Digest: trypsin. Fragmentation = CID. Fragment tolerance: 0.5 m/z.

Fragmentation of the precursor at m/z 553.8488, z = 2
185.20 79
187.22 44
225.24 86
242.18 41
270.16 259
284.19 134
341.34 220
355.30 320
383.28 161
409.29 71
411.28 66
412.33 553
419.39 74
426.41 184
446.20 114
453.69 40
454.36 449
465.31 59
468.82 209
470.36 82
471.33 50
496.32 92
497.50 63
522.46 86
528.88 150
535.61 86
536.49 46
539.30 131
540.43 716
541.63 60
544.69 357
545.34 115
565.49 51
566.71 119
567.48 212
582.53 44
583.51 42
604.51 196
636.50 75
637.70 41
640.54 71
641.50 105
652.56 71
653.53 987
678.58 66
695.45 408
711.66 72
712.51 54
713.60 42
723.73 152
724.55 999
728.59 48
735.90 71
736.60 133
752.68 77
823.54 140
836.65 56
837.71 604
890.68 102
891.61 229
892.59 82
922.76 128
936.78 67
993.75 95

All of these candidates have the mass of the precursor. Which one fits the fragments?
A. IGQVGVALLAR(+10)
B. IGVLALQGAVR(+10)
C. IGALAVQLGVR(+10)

B = IGVLALQGAVR(+10). Count the b and y ions that match: 8 for A, 21 for B and 16 for C.

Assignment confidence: high
Ions assigned: 724.55 y7 | 653.53 y6 | 540.43 y5 | 837.71 y8 | 412.33 y4 | 454.36 b5 | 695.45 b7 | 544.69 precursor-H2O^2+ | 355.30 y3 | 270.16 b3 | 567.48 b6 | 468.82 y9^2+ | 426.41 a5 | 383.28 b4 | 823.54 b9 | 284.19 y2 | 922.76 b10 | 993.75 y10 | 185.20 y1 | 752.68 b8 | 636.50 y6-NH3 | 419.39 y8^2+ | 936.78 y9 | 678.58 b7-NH3 | 242.18 a3 | 637.70 y6-NH3 isotope